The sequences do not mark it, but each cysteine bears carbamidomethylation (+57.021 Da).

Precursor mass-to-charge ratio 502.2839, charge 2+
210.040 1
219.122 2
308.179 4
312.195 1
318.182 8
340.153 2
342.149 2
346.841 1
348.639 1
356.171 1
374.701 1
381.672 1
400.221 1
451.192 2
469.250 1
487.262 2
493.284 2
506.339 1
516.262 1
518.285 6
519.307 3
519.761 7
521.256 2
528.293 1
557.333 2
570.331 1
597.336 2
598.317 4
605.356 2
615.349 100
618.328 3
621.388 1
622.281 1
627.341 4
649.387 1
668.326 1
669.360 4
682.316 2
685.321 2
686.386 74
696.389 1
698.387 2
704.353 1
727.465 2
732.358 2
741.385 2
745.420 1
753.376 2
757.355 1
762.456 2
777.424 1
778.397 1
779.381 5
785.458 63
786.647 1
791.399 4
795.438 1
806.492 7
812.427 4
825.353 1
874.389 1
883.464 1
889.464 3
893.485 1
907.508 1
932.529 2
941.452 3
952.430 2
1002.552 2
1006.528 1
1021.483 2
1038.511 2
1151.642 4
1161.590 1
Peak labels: 615.349 (y5); 308.179 (y5^2); 686.386 (y6); 785.458 (y7); 932.529 (y8); 318.182 (b3); 400.221 (y3-NH3); 597.336 (y5-H2O); 598.317 (y5-NH3); 669.360 (y6-NH3); 493.284 (p-H2O^2); 312.195 (internal PTI)
Possible peptides:
1) AFVAPTIER - 0.99
Elemental formula: C46H74N12O13
Theoretical neutral mass: 1002.5498 Da
Mass error: +3.4 ppm
Explained intensity: 67%
Cleavages seen: 4 of 8
Observed mass: 1002.553 Da
Residues whose order the peaks leave open: P5-R9

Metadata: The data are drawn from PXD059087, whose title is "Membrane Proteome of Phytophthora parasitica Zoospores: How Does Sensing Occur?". Organism of origin: Phytophthora nicotianae. Conditions of this sample: material: zoospore flagella membrane fraction; time: zoospore stage; medium: V8 liquid medium, then 2% water agar for 7 days, zoospores released in water; extract: membrane-enriched (Mem-PER), SDS-PAGE gel band in-gel tryptic digest. Enzyme: trypsin. Tandem mass spectra were obtained on timsTOF Pro.